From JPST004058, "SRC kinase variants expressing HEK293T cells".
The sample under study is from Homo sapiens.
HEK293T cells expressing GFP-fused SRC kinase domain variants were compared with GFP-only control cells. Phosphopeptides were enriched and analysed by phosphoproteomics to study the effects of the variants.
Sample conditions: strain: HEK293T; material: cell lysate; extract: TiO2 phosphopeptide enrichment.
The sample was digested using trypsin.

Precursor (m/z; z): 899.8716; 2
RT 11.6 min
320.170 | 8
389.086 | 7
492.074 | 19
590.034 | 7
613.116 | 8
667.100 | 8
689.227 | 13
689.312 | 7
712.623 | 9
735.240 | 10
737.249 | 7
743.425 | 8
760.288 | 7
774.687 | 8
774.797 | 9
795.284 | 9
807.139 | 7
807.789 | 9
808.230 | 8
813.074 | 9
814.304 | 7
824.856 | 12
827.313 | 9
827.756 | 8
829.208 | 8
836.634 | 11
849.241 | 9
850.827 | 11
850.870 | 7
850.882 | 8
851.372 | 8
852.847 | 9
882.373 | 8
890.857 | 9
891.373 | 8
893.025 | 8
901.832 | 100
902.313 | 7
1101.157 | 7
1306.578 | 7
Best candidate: IHSGEKPY(ph)EC(cam)PNC(cam)K
Match confidence: long shot
Other possibilities: IHS(ph)GEKPYEC(cam)PNC(cam)K (long shot)
The site of the modification is ambiguous.
Observed mass: 1797.729 Da
Fragment matches under the best match:
- 320.170: b3-18
- 774.797: y12^2
- 850.882: p-98^2
- 890.857: p-18^2